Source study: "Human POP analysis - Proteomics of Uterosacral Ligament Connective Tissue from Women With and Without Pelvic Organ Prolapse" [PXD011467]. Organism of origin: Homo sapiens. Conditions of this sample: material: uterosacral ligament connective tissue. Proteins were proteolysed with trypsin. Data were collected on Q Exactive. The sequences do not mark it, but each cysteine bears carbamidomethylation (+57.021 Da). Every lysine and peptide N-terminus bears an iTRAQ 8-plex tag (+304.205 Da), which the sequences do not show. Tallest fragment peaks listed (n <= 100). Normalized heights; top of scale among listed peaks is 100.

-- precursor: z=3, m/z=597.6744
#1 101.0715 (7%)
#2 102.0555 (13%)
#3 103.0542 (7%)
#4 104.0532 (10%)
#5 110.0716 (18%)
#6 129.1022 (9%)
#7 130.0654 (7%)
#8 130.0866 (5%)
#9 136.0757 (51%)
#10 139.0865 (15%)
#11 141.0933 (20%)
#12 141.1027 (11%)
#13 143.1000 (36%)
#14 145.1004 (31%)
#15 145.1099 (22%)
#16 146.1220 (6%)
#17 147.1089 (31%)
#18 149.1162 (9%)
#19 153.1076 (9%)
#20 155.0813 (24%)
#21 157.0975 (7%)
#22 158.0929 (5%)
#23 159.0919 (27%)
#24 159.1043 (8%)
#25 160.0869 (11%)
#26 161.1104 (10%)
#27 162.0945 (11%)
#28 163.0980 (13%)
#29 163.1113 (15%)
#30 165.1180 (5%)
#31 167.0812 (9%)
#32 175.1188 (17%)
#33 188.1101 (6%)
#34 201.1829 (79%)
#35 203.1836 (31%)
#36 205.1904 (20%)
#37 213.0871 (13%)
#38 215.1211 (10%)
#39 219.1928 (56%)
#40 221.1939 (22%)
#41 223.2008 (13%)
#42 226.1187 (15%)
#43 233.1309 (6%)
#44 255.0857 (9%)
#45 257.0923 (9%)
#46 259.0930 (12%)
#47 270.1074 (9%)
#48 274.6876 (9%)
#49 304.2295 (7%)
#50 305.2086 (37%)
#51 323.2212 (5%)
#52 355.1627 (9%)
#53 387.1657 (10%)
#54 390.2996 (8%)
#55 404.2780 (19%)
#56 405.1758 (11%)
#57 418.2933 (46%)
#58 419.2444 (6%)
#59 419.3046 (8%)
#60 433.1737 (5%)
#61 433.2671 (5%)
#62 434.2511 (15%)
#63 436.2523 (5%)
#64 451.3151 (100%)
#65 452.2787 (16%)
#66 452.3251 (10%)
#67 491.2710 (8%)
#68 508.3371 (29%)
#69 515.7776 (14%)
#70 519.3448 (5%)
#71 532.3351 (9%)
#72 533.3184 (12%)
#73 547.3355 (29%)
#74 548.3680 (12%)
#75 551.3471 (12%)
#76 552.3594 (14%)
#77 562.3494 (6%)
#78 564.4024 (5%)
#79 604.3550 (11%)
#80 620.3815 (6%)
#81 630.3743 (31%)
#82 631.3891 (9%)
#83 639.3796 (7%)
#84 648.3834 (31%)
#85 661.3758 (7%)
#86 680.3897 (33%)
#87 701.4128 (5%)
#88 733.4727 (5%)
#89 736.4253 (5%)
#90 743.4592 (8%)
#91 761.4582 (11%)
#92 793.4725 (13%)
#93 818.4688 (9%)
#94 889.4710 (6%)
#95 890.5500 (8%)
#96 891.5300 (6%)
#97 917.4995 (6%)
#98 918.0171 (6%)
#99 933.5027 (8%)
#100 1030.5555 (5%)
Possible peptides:
- IETIPN(deam)GYFK	98%
Modified residues: deamidation on N6
Molecular formula: C70[13C]14H131N17[15N]2O23
Theoretical neutral mass: 1790.0076 Da
Mass error: -3.5 ppm
Intensity explained: 28%
Backbone bonds with an ion: 8 of 9
Taxon: Homo sapiens
Observed mass: 1790.001 Da
Order taken from the database: Y8-F9
Annotated peaks: 451.3151 is y1 | 136.0757 is immonium Y | 418.2933 is b1 | 305.2086 is tag ion | 630.3743 is b3-H2O | 648.3834 is b3 | 547.3355 is b2 | 515.7776 is y6 2+ | 102.0555 is immonium E | 761.4582 is b4 | 818.4688 is y4 | 270.1074 is int. PN(deam)G | 933.5027 is y5 | 390.2996 is a1 | 743.4592 is b4-H2O | 620.3815 is a3 | 519.3448 is a2 | 1030.5555 is b7 | 733.4727 is a4